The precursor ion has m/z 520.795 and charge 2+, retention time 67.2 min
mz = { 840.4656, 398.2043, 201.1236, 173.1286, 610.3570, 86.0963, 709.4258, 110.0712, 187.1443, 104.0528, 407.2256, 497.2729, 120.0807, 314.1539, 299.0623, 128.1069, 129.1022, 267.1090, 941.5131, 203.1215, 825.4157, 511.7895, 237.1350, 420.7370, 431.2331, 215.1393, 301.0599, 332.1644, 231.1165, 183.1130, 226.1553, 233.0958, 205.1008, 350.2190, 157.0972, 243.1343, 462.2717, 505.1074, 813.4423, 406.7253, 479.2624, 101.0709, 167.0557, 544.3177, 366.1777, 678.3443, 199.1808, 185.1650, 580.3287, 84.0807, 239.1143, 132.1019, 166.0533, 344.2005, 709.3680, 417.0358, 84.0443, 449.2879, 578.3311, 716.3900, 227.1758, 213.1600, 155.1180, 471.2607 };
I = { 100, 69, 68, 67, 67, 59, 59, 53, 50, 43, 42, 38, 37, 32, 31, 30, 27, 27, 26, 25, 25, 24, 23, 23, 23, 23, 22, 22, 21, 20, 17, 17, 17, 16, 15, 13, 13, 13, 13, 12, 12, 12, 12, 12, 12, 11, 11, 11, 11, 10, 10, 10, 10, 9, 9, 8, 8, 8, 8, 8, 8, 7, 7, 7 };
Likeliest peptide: VTMVIVHEI, probability 0.99
Mods: none
Explained intensity: 68%
From protein: Thyrotropin-releasing hormone-degrading ectoenzyme (TRHDE, Q9UKU6)
Residues: 479-487
Organism: Homo sapiens
Measured neutral mass: 1039.575 Da
Assigned peaks:
- 84.04: Imm-E-H2O
- 86.10: Imm-L/I
- 104.05: Imm-M
- 110.07: Imm-H
- 132.10: y(1)
- 173.13: a(2)
- 183.11: b(2)-H2O
- 185.17: internal VI-CO
- 201.12: b(2)
- 203.12: internal MV-CO
- 205.10: internal TM-CO
- 213.16: internal VI
- 231.12: internal MV
- 233.10: internal TM
- 237.14: internal VH
- 239.11: internal HE-CO
- 243.13: y(2)-H2O
- 267.11: internal HE
- 314.15: b(3)-H2O
- 332.16: b(3)
- 344.20: internal MVI
- 350.22: internal IVH
- 366.18: internal VHE
- 398.20: y(3)
- 420.74: y(7)²⁺
- 431.23: b(4)
- 449.29: internal VIVH
- 471.26: y(8)²⁺
- 479.26: y(4)-H2O
- 497.27: y(4)
- 511.79: p-H2O²⁺
- 544.32: b(5)
- 610.36: y(5)
- 709.43: y(6)
- 840.47: y(7)
- 941.51: y(8)

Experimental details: Organism: Homo sapiens. Conditions of this sample: run type: fraction series; strain: SK-N-MC expressing HLA-A*02:01; material: cells; health: Ewing sarcoma; treatment: interferon gamma; dose: 100 IU/mL; time: 24 h; extract: HLA class I peptides (bb7.2 immunoprecipitation); fraction: 3. The peptides were not produced by a protease digestion step. How were the spectra acquired? On Orbitrap Fusion, using HCD.